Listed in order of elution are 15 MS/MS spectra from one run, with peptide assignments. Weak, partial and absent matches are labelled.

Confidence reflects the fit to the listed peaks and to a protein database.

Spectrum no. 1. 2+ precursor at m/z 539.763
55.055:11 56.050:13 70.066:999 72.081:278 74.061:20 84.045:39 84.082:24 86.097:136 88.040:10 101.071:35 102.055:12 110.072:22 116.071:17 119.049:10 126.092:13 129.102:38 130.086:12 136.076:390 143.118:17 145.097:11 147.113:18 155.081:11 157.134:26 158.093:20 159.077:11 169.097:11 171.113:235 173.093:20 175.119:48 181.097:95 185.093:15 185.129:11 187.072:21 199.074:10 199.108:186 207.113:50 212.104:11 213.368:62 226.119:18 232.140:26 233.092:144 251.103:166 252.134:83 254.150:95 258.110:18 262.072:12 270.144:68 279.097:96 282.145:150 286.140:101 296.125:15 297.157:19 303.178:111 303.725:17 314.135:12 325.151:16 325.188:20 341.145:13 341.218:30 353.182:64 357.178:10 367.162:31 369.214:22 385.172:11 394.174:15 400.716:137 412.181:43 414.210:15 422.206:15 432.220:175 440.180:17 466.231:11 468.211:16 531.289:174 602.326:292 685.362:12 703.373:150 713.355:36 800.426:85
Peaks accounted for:
ion	m/z
Imm-P	70.066
Imm-Y	136.076
y6	602.326
Imm-V	72.081
int(AV)	171.113
int(PT)	199.108
y4	432.220
y5	531.289
a2	251.103
y7	703.373
y8^2	400.716
y3	303.178
b2	279.097
int(PT-H2O)	181.097
y8	800.426
int(PTA-H2O)	252.134
int(PTA)	270.144
y1	175.119
Imm-E-H2O	84.045
y2	232.140
int(PTAV)	369.214
y1-NH3	158.093
Imm-T	74.061
int(TA)	173.093
int(EAG)	258.110
int(AV-CO)	143.118
y4-H2O	414.210
int(DPT-H2O)	296.125
y7-H2O	685.362
Imm-E	102.055
int(DPT)	314.135
int(TA-H2O)	155.081
int(DPTA)	385.172
int(TA-CO)	145.097
Imm-D	88.040
int(VEAG)	357.178
Candidates, best first:
#1 YDPTAVEAGR - very high, 99%
PTMs: none
Formula: C46H71N13O17
Order taken from the database: Y1-D2

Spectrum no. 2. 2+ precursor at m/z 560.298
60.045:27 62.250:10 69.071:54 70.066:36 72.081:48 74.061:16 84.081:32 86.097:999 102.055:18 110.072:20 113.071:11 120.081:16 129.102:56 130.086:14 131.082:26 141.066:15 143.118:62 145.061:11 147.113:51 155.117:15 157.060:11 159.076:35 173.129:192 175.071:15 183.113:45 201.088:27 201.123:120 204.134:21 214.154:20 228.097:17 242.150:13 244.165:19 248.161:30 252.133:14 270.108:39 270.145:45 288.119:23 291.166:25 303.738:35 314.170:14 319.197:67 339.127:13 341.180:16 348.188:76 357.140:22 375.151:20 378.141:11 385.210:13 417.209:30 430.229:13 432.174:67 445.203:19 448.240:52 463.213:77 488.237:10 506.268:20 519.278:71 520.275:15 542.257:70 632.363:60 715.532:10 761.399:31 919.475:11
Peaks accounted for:
ion	m/z
Imm-L/I	86.097
a2	173.129
b2	201.123
y5	519.278
y3	319.197
y6	632.363
y1-H2O	129.102
y4	448.240
y1	147.113
b3-H2O	270.145
b2-H2O	183.113
int(SAE-H2O)	270.108
int(SA)	159.076
Imm-K-NH3	84.081
y7	761.399
y2	248.161
Imm-S	60.045
int(AE)	201.088
int(SA-CO)	131.082
int(SAE)	288.119
int(SSAE)	375.151
Imm-E	102.055
b4-H2O	341.180
Imm-T	74.061
int(SS)	175.071
int(SA-H2O)	141.066
y1-NH3	130.086
int(AEL)	314.170
int(AELA)	385.210
y4-H2O	430.229
y9	919.475
int(SS-H2O)	157.060
b5	488.237
Candidates, best first:
#1 ISSAELAEATK - very high, 99%
PTMs: none
Formula: C47H82N12O19
Order taken from the database: I1-S2, S3-A4

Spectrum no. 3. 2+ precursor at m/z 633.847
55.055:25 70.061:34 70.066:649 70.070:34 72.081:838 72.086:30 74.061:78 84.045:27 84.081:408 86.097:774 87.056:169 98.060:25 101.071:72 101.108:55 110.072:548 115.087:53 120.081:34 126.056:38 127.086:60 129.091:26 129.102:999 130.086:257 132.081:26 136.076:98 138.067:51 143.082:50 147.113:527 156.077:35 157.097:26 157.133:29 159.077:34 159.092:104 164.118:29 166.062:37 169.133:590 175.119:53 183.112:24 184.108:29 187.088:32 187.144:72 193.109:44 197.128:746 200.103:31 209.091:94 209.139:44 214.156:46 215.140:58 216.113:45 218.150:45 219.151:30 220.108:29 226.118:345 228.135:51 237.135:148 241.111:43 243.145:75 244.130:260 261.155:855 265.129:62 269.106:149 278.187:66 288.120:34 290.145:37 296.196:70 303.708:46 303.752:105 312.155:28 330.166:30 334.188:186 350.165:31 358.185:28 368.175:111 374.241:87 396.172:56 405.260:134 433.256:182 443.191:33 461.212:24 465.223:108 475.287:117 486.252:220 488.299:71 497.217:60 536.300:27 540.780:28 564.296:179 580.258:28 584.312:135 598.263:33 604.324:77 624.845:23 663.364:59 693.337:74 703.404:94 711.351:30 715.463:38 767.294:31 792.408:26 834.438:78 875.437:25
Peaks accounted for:
ion	m/z
y1-H2O	129.102
y2	261.155
Imm-V	72.081
Imm-L/I	86.097
b2	197.128
Imm-P	70.066
a2	169.133
Imm-H	110.072
y1	147.113
Imm-K-NH3	84.081
y2-NH3	244.130
y1-NH3	130.086
y8^2	486.252
int(PVH)	334.188
b4	433.256
b5	564.296
Imm-N	87.056
int(HM)	269.106
int(VH)	237.135
y10^2	584.312
a4	405.260
y4	475.287
int(VHM)	368.175
y6	703.404
y3	374.241
Imm-T	74.061
y7	834.438
y5	604.324
y2-H2O	243.145
int(PVHMVE)	693.337
int(TI-CO)	187.144
b3	296.196
b3-H2O	278.187
int(HMVE)	497.217
b6	663.364
int(TI)	215.140
Imm-K	101.108
int(IN)	228.135
int(VH-CO)	209.139
int(HM-CO)	241.111
int(VET)	330.166
int(VET-H2O)	312.155
a5	536.300
Imm-E-H2O	84.045
b7	792.408
b8-H2O	875.437
p-H2O^2	624.845
Candidates, best first:
#1 VPVHMVETINK - very high, 99%
PTMs: none
Formula: C56H95N15O16S
Order taken from the database: none

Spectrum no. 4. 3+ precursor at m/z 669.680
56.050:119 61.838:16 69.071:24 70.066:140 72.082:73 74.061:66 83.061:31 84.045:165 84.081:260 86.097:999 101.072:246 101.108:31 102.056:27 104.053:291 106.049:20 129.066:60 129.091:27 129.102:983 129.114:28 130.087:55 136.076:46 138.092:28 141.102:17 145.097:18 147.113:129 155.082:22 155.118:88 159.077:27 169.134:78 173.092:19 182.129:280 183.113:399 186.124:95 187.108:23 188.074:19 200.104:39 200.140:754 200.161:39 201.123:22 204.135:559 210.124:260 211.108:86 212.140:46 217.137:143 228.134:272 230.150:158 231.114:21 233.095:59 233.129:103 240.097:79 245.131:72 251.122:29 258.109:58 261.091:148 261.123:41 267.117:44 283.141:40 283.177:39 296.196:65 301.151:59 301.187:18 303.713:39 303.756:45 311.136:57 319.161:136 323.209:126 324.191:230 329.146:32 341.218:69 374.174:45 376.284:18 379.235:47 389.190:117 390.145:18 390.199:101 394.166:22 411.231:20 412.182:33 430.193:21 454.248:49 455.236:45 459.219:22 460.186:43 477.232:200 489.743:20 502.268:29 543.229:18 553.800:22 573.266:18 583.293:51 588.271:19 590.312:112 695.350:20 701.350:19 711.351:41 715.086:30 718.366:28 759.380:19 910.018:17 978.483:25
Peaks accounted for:
ion	m/z
Imm-L/I	86.097
y1-H2O	129.102
a2	200.140
y2	204.135
int(IS-H2O)	183.113
Imm-M	104.053
b2	228.134
b2-H2O	210.124
Imm-K-NH3	84.081
a1	101.072
b3-NH3	324.191
y5	477.232
Imm-E-H2O	84.045
int(TK)	230.150
int(ME)	261.091
int(IM-CO)	217.137
Imm-P	70.066
y3	319.161
y1	147.113
b3-H2O	323.209
y6	590.312
int(PY-CO)	233.129
y4	390.199
y2-H2O	186.124
b2-NH3	211.108
int(EQ-H2O)	240.097
Imm-V	72.082
int(IM)	245.131
b3	341.218
y1^2	74.061
y3-H2O	301.151
int(ME-CO)	233.095
int(EQ)	258.109
int(EQA-H2O)	311.136
y1-NH3	130.087
b5-H2O	583.293
b4-H2O	454.248
Imm-Y	136.076
int(TK-H2O)	212.140
b4-NH3	455.236
int(IME)	374.174
int(MEQA)	460.186
b6-H2O	711.351
int(PY)	261.123
int(QA)	200.104
int(ATK-H2O)	283.177
int(EQA)	329.146
Imm-K	101.108
int(PYQI)	502.268
y7	718.366
int(SA)	159.077
Imm-E	102.056
y9	978.483
y2-NH3	187.108
int(AT-H2O)	155.082
y10^2	553.800
int(IS)	201.123
y5-H2O	459.219
int(EQAT)	430.193
y13-NH3^2	695.350
y9^2	489.743
y14-H2O^2	759.380
y7-NH3	701.350
int(AT)	173.092
int(AT-CO)	145.097
int(ATK)	301.187
Candidates, best first:
#1 QVIMEQATKPYQISADGK - very high, 99%
PTMs: none
Formula: C87H143N23O29S
Order taken from the database: Q1-V2, M4-T8, P10-Y11

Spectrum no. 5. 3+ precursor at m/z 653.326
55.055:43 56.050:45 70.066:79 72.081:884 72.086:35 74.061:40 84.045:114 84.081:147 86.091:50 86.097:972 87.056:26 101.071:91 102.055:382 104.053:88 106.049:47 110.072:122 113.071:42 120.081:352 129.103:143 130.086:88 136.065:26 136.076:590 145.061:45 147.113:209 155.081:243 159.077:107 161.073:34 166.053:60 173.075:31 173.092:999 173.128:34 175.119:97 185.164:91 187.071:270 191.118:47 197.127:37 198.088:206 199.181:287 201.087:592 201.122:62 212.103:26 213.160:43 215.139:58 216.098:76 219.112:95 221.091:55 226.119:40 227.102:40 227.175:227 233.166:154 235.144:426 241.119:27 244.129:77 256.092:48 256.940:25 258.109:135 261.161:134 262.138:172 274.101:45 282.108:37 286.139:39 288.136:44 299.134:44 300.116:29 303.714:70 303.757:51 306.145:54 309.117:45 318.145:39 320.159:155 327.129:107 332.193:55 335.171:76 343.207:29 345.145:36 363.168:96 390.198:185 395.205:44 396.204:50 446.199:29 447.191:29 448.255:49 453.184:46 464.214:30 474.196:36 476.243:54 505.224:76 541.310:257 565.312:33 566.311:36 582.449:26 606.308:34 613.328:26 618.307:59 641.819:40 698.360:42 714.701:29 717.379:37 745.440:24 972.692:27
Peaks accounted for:
ion	m/z
a2	173.092
Imm-L/I	86.097
Imm-V	72.081
b2	201.087
Imm-E	102.055
Imm-F	120.081
int(EG)	187.071
y1	147.113
int(TN-H2O)	198.088
y4	390.198
y2	262.138
int(FI-CO)	233.166
Imm-K-NH3	84.081
y1-H2O	129.103
b3	258.109
int(FI)	261.161
Imm-H	110.072
Imm-E-H2O	84.045
int(SA)	159.077
b4-H2O	327.129
int(GSAF)	363.168
int(AF)	219.112
int(IV-CO)	185.164
y1-NH3	130.086
y2-H2O	244.129
y5	505.224
int(TN)	216.098
int(VT)	201.122
y6	618.307
int(SAF)	306.145
int(EGS-H2O)	256.092
int(AF-CO)	191.118
int(GS)	145.061
int(EGS)	274.101
int(SAF-H2O)	288.136
int(IV)	213.160
y13^2	698.360
y1^2	74.061
y12^2	641.819
int(IDG)	286.139
y7	717.379
b4	345.145
int(VT-CO)	173.128
Imm-N	87.056
Candidates, best first:
#1 AEGSAFIVTNNHVIDGADK - very high, 99%
PTMs: none
Formula: C84H132N24O30
Order taken from the database: A1-E2, A5-F6, V8-H12, G16-A17

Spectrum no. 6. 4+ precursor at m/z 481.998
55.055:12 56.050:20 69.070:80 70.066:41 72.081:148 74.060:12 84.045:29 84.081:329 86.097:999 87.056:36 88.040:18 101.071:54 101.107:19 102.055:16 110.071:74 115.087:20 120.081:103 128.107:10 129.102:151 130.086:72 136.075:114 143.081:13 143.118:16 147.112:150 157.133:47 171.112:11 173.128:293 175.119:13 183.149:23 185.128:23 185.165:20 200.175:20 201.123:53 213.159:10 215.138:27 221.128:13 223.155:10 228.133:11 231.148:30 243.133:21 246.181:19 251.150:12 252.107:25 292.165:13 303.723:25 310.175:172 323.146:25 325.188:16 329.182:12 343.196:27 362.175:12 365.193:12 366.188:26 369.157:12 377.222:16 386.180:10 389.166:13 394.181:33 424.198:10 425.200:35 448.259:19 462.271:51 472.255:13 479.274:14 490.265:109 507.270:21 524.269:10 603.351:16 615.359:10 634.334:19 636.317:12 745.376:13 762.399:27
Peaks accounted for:
ion	m/z
Imm-L/I	86.097
Imm-K-NH3	84.081
y2	310.175
y1-H2O	129.102
y1	147.112
Imm-V	72.081
Imm-Y	136.075
b4	490.265
Imm-F	120.081
Imm-H	110.071
y1-NH3	130.086
a4	462.271
int(IA-CO)	157.133
Imm-N	87.056
y3	425.200
int(AANH)	394.181
Imm-E-H2O	84.045
b3	343.196
int(IE-CO)	215.138
int(ANH)	323.146
int(NH)	252.107
int(IA)	185.128
int(IE)	243.133
a2	200.175
int(AA-CO)	115.087
a1	101.107
Imm-D	88.040
b3-H2O	325.188
Imm-E	102.055
b5	603.351
y2-H2O	292.165
b4-H2O	472.255
int(AA)	143.081
int(NHI)	365.193
int(HI)	251.150
b6-NH3^2	329.182
y1^2	74.060
y4	524.269
int(HI-CO)	223.155
Candidates, best first:
#1 KVDFIAANHIEYVDYK - high, 90%
PTMs: none
Formula: C90H133N21O26
Order taken from the database: K1-D3, A6-Y12

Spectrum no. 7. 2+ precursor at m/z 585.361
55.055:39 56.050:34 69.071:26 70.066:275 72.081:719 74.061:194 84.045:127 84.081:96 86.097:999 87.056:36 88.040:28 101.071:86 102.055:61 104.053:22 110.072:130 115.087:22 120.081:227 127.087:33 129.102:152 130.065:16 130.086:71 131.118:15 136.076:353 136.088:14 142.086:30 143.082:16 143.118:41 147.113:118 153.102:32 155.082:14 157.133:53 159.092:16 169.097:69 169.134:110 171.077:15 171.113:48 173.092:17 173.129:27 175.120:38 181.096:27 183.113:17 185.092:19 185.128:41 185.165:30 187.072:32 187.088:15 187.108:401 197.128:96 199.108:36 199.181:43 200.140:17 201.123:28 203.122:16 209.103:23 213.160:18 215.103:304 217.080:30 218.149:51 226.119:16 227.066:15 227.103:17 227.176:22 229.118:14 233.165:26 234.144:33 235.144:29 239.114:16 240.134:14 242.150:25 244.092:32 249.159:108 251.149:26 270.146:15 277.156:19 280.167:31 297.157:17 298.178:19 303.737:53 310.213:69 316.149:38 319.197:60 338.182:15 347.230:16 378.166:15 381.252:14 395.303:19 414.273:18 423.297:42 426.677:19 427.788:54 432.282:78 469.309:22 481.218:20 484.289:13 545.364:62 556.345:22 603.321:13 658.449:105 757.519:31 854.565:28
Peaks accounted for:
ion	m/z
Imm-L/I	86.097
Imm-V	72.081
a2	187.108
b2	215.103
Imm-P	70.066
Imm-T	74.061
y1-H2O	129.102
y1	147.113
int(PV-CO)	169.134
y6	658.449
Imm-K-NH3	84.081
int(PV)	197.128
y4	432.282
y1-NH3	130.086
int(PVL)	310.213
y5	545.364
y3	319.197
y8^2	427.788
y2	218.149
int(TP-CO)	171.113
int(LI-CO)	199.181
int(PVLI)	423.297
b3	316.149
int(TP)	199.108
int(TPV-H2O)	280.167
y7	757.519
int(DT)	217.080
int(VL-CO)	185.165
y8	854.565
y2-NH3	201.123
Imm-D	88.040
int(TP-H2O)	181.096
int(LI)	227.176
y9-H2O^2	469.309
int(TPV)	298.178
int(VL)	213.160
y4-H2O	414.273
int(TA)	173.092
y2-H2O	200.140
int(TA-H2O)	155.082
Candidates, best first:
#1 VDTPVLILTAK - very high, 99%
PTMs: none
Formula: C54H96N12O16
Order taken from the database: V1-D2

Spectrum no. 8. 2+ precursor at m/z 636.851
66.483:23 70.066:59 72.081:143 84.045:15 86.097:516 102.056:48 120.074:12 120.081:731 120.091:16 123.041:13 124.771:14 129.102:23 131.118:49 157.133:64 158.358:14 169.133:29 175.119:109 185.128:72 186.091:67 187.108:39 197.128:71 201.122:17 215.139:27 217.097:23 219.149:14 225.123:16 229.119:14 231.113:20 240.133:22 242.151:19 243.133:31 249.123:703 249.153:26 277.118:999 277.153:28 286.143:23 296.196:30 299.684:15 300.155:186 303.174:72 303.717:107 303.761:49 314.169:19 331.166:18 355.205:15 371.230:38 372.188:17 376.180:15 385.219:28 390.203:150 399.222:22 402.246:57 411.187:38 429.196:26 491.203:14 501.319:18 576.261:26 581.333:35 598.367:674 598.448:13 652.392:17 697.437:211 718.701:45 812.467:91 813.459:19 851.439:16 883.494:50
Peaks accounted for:
ion	m/z
b2	277.118
Imm-F	120.081
a2	249.123
y6	598.367
Imm-L/I	86.097
y7	697.437
int(LAD)	300.155
b3	390.203
Imm-V	72.081
y1	175.119
y8	812.467
int(LA)	185.128
y3	303.174
int(VP)	197.128
int(LA-CO)	157.133
Imm-P	70.066
y4	402.246
y9	883.494
Imm-E	102.056
y6-NH3	581.333
int(EL)	243.133
int(VPV)	296.196
int(VP-CO)	169.133
y4-NH3	385.219
int(EL-CO)	215.139
b5	576.261
int(ELAD)	429.196
int(LADV)	399.222
int(ELA)	314.169
y5	501.319
b3-H2O	372.188
int(EL-H2O)	225.123
y6^2	299.684
Imm-E-H2O	84.045
Candidates, best first:
#1 FELADVPVVGAR - very high, 99%
PTMs: none
Formula: C58H93N15O17
Order taken from the database: F1-E2, G10-A11

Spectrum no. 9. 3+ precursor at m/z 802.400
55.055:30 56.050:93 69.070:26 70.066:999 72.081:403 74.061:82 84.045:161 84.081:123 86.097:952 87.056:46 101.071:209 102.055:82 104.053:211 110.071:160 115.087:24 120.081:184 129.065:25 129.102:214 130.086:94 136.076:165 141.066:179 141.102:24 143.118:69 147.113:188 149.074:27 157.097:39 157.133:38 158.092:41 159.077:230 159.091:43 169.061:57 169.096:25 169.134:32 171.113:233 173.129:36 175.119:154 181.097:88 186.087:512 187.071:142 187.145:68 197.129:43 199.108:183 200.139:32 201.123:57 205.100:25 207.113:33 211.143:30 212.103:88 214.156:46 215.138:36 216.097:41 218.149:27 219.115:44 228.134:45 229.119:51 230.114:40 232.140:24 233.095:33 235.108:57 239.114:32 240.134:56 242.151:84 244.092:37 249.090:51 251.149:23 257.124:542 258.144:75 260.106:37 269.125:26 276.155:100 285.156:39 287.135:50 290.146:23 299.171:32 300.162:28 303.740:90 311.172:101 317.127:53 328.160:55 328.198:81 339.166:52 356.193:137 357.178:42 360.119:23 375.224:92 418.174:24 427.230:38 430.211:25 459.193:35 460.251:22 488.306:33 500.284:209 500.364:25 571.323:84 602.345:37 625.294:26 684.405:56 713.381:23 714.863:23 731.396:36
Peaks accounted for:
ion	m/z
Imm-L/I	86.097
b3	257.124
b2	186.087
Imm-V	72.081
y1-H2O	129.102
Imm-M	104.053
Imm-Q	101.071
y1	147.113
Imm-E-H2O	84.045
b4	356.193
Imm-K-NH3	84.081
y2	276.155
y1-NH3	130.086
y3	375.224
int(AVA)	242.151
y1^2	74.061
Imm-E	102.055
a4	328.198
y2-H2O	258.144
b2-NH3	169.061
int(MGQ)	317.127
b4-NH3	339.166
int(ANT)	287.135
Imm-N	87.056
int(VQE)	357.178
a2	158.092
int(NAV)	285.156
b5	427.230
y5	602.345
y6	731.396
y4	488.306
int(GQI)	299.171
b3-H2O	239.114
int(ANT-H2O)	269.125
b7-NH3	625.294
int(MGQI)	430.211
int(ANTM)	418.174
y6-H2O	713.381
Candidates, best first:
#1 ANAVANTMGQIQTM(+15.99)VQENLVEK - moderate, 80%
#2 ANAVANTM(+15.99)GQIQTMVQENLVEK - very low, 10%

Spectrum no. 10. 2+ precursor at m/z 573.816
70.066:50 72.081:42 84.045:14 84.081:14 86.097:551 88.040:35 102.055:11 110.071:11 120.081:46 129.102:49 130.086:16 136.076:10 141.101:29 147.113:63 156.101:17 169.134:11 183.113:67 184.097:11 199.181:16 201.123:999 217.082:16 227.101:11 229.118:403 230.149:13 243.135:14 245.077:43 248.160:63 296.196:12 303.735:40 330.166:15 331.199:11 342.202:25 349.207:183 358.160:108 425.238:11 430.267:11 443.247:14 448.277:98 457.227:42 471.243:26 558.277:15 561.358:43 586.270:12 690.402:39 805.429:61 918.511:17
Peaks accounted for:
ion	m/z
a2	201.123
Imm-L/I	86.097
b2	229.118
y3	349.207
int(LDE)	358.160
y4	448.277
y1	147.113
y2	248.160
y7	805.429
y1-H2O	129.102
y5	561.358
int(DE)	245.077
Imm-V	72.081
b4	457.227
y6	690.402
a1	88.040
int(LLDE)	471.243
b3	342.202
y8	918.511
y1-NH3	130.086
int(DE-CO)	217.082
a5	558.277
int(EIVT)	443.247
Imm-E-H2O	84.045
int(EI)	243.135
Imm-K-NH3	84.081
y2-H2O	230.149
b5	586.270
Imm-E	102.055
y3-H2O	331.199
y4-H2O	430.267
Candidates, best first:
#1 DLLDEIVTTK - very high, 99%
PTMs: none
Formula: C50H87N11O19
Order taken from the database: D1-L2

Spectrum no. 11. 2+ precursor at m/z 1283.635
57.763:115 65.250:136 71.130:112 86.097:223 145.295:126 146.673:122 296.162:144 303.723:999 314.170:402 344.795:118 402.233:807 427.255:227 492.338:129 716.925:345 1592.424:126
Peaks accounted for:
ion	m/z
y4	402.233
b3	314.170
b4	427.255
Imm-L/I	86.097
b3-H2O	296.162
Candidates, best first:
#1 EIAILTATSGDTGTAAMAGFADVPGTK - low, 60%
#2 something unlisted - low, 40%

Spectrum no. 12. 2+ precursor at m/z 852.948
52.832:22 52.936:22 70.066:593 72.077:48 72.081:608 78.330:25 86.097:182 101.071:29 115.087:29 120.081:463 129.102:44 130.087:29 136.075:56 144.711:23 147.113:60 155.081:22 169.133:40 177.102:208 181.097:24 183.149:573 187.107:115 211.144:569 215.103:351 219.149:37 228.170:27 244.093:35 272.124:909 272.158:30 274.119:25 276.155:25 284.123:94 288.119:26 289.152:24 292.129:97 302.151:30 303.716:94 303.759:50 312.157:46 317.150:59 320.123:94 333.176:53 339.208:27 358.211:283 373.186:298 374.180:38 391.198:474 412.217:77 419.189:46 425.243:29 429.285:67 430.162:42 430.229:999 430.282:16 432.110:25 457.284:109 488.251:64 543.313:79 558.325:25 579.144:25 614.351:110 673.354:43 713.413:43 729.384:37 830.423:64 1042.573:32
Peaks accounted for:
ion	m/z
y4	430.229
b3	272.124
Imm-V	72.081
Imm-P	70.066
int(PL-CO)	183.149
int(PL)	211.144
a4	391.198
Imm-F	120.081
b2	215.103
int(FPL)	358.211
Imm-L/I	86.097
a2	187.107
y6	614.351
int(PLFV)	457.284
int(PGE)	284.123
int(DGF)	320.123
y5	543.313
y4-H2O	412.217
y8	830.423
y1	147.113
y3	333.176
b4	419.189
y1-H2O	129.102
int(PLFVTD)	673.354
y7	729.384
int(GFP)	302.151
y1-NH3	130.087
int(TDA)	288.119
int(PLFVT)	558.325
y2	276.155
int(PG)	155.081
Candidates, best first:
#1 VDGFPLFVTDALPGEK - very high, 99%
PTMs: none
Formula: C80H121N17O24
Order taken from the database: V1-D2, P5-V8

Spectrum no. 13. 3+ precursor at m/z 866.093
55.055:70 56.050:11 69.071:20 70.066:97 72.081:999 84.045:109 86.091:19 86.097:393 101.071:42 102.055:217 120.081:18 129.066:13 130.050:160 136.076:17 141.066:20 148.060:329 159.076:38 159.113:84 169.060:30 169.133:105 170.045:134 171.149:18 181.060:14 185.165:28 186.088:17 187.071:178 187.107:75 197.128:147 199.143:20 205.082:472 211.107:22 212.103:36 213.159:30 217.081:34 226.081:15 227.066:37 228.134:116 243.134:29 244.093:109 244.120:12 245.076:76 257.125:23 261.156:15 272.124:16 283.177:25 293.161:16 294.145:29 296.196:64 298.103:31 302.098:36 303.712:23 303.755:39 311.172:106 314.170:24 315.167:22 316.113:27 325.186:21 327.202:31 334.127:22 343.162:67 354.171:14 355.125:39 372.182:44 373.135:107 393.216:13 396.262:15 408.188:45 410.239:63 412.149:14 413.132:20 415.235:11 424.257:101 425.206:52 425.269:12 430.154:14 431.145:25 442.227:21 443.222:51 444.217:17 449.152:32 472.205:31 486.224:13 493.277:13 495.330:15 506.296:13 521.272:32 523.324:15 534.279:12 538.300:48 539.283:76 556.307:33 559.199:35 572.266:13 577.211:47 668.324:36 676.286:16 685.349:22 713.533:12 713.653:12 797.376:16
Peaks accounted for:
ion	m/z
Imm-V	72.081
y2	205.082
Imm-L/I	86.097
y1	148.060
Imm-E	102.055
y2-H2O	187.071
y1-H2O	130.050
int(PV)	197.128
int(IN)	228.134
int(QD)	244.093
Imm-E-H2O	84.045
int(QDE)	373.135
int(NPV)	311.172
int(PV-CO)	169.133
int(VINP)	424.257
Imm-P	70.066
a2	159.113
b6-NH3	539.283
int(DE)	245.076
b2	187.107
int(VQD)	343.162
int(PVV)	296.196
int(NPVV)	410.239
b5-H2O	425.206
b5	443.222
b6-H2O	538.300
y5	577.211
b4	372.182
Imm-Q	101.071
int(QDE-H2O)	355.125
int(DE-H2O)	227.066
b7-NH3	668.324
int(NP)	212.103
int(DEG)	302.098
y5-H2O	559.199
int(DE-CO)	217.081
b6	556.307
y4	449.152
int(VIN)	327.202
int(VQDE)	472.205
int(VI)	213.159
int(LE)	243.134
int(VI-CO)	185.165
y3-H2O	316.113
y4-H2O	431.145
int(ALE)	314.170
int(GQA)	257.125
b7	685.349
y3	334.127
int(INP)	325.186
int(QALE)	442.227
int(VV)	199.143
int(VV-CO)	171.149
int(GQ)	186.088
b8-NH3	797.376
y6	676.286
int(GDV)	272.124
b4-H2O	354.171
int(QDEG)	430.154
int(AG)	129.066
Candidates, best first:
#1 SVGQALEEIEAGDVVINPVVQDEGE - high, 90%
PTMs: none
Formula: C110H178N28O44
Order taken from the database: S1-V2, G3-Q4, E8-V19

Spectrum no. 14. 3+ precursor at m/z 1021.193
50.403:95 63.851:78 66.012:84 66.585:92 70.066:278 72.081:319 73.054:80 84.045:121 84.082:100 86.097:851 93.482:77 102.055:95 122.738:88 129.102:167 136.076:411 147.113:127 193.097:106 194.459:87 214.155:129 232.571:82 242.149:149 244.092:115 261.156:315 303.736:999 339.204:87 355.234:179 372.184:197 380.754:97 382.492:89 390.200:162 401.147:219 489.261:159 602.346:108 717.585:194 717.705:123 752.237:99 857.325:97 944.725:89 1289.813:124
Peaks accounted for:
ion	m/z
Imm-L/I	86.097
Imm-Y	136.076
Imm-V	72.081
y2	261.156
Imm-P	70.066
int(PGMD)	401.147
y3-H2O	372.184
b3	355.234
y1-H2O	129.102
y3	390.200
y4	489.261
b2	242.149
a2	214.155
y1	147.113
Imm-E-H2O	84.045
int(EN)	244.092
y5	602.346
Imm-K-NH3	84.082
Imm-E	102.055
Candidates, best first:
#1 QLLVSVTQILGYENEPGMDIMQIVENK - high, 90%
PTMs: none
Formula: C134H221N33O44S2
Order taken from the database: Q1-L2, V4-Q22

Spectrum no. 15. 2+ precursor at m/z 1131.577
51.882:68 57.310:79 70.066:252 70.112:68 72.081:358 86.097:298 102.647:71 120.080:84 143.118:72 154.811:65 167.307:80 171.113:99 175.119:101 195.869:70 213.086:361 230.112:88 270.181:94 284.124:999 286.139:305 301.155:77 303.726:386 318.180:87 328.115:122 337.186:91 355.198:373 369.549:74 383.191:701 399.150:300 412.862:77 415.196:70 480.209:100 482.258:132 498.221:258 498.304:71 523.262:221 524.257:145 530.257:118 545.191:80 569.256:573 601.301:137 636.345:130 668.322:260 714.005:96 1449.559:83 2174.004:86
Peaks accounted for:
ion	m/z
int(ADP)	284.124
b4	383.191
b6	569.256
a4	355.198
int(DP)	213.086
Imm-V	72.081
b3	286.139
int(ADPD)	399.150
Imm-L/I	86.097
b7	668.322
b5	498.221
Imm-P	70.066
y4	523.262
int(PDAVFA)	601.301
y5	636.345
int(DPD)	328.115
int(PDAVF)	530.257
y1	175.119
b5-H2O	480.209
b2	171.113
int(AVF)	318.180
Imm-F	120.080
a2	143.118
Candidates, best first:
#1 VADPDAVFAIDIGDNIINSFR - high, 90%
PTMs: none
Formula: C101H156N26O33
Order taken from the database: V1-A2, F8-I16, N18-F20

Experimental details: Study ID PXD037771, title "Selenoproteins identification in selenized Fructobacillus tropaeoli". The sample derives from Fructobacillus tropaeoli. Experimental condition: strain: CRL 2034; material: cell-free extract; medium: MRSf; time: 24 h growth; extract: size-exclusion chromatography selenium peak fraction, trypsin digest. Protease: trypsin. The peptide ions were fragmented by HCD; the mass spectrometer was Q Exactive HF.